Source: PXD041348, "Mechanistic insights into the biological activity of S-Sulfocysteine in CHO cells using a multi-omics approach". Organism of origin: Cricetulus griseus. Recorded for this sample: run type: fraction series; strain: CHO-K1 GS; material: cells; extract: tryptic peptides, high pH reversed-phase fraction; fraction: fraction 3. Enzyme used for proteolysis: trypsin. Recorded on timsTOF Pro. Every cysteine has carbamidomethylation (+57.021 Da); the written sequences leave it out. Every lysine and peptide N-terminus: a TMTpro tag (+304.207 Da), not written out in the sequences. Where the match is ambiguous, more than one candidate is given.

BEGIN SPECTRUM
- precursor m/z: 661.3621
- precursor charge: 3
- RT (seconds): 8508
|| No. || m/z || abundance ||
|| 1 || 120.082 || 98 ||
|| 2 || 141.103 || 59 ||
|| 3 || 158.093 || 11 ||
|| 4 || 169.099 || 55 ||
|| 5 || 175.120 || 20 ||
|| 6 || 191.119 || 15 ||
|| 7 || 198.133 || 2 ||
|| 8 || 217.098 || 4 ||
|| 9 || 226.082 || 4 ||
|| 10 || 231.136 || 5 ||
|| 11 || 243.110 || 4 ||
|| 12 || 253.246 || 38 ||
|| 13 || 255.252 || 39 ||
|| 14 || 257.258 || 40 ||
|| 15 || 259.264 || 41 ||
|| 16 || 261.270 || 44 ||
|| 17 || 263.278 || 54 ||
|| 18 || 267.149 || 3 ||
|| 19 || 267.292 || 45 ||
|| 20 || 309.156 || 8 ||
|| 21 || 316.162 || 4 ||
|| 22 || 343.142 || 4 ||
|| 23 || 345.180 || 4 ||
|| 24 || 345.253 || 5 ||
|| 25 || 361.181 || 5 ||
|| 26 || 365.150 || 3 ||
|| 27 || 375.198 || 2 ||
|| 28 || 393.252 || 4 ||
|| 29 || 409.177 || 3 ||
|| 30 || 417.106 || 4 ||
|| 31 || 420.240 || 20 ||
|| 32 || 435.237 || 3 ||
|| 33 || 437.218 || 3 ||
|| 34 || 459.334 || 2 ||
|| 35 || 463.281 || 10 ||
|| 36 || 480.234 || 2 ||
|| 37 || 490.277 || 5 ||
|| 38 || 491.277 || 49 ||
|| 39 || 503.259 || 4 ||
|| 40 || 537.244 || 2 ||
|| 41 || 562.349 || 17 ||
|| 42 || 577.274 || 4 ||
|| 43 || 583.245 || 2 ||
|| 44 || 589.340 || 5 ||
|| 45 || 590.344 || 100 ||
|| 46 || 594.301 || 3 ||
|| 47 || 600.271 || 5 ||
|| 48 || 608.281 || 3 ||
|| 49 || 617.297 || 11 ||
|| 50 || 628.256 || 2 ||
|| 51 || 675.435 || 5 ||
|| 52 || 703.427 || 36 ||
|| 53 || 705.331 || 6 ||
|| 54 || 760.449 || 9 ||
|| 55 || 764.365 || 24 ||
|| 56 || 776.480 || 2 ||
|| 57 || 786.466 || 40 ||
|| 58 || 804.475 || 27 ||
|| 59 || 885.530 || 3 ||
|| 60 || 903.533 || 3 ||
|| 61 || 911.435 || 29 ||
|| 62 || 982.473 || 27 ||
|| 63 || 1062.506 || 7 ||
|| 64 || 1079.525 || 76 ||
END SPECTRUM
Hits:
1. DAVITVPAFFNQAER - 99%
Molecular formula: C84[13C]7H141N21[15N]2O26
Precursor mass error: +2.6 ppm
Explained intensity: 56%
Backbone bonds with an ion: 13 of 14
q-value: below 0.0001
Precursor neutral mass: 1981.064 Da
Order taken from the database: A13-E14
Fragment annotation: {"120.082": "imm. F", "158.093": "y1-NH3", "175.120": "y1", "243.110": "internal NQ", "309.156": "y5++", "316.162": "internal PAF", "375.198": "y3", "420.240": "b1", "463.281": "a2", "491.277": "b2", "503.259": "y4", "537.244": "internal FFNQ", "562.349": "a3", "577.274": "internal PAFFN", "590.344": "b3", "600.271": "y5-NH3", "617.297": "y5", "675.435": "a4", "703.427": "b4", "705.331": "internal PAFFNQ", "764.365": "y6", "776.480": "a5", "786.466": "b5-H2O", "804.475": "b5", "885.530": "b6-H2O", "903.533": "b6", "911.435": "y7", "982.473": "y8", "1062.506": "y9-NH3", "1079.525": "y9"}